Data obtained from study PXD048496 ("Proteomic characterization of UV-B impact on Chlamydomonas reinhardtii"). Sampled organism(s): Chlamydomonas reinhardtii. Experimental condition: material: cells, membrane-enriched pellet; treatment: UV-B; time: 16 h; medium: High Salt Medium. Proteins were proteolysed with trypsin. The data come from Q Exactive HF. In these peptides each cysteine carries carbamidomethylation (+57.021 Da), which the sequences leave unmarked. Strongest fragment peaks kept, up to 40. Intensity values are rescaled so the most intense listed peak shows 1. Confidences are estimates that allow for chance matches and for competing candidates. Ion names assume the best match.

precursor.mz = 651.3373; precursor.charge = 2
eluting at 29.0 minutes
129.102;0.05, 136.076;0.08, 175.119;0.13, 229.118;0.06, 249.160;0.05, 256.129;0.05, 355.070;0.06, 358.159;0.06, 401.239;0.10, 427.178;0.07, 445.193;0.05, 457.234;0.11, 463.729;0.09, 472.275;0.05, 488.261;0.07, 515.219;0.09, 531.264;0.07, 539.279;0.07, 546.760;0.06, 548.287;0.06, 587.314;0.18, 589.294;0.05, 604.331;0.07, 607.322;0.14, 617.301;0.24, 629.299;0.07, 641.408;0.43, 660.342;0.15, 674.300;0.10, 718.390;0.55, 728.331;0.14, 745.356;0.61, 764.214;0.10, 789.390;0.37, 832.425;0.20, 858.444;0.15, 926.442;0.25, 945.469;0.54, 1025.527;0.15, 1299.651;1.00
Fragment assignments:
175.119	y1
660.342	y5
789.390	y6
926.442	y7
463.729	y7++
1025.527	y8
457.234	y4-NH3
249.160	a2
136.076	immonium Y
What it could be:
#1 YLVHEWGIER: 0.99
Mods: none; Mass error: +2.8 ppm; Share of listed intensity explained: 20%; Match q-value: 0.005; From protein: Uncharacterized protein (CHLRE_08g365692v5, A0A2K3DGU2); Location: 353-362; Species: Chlamydomonas reinhardtii; Order not shown by the fragments: Y1-L2, W6-E9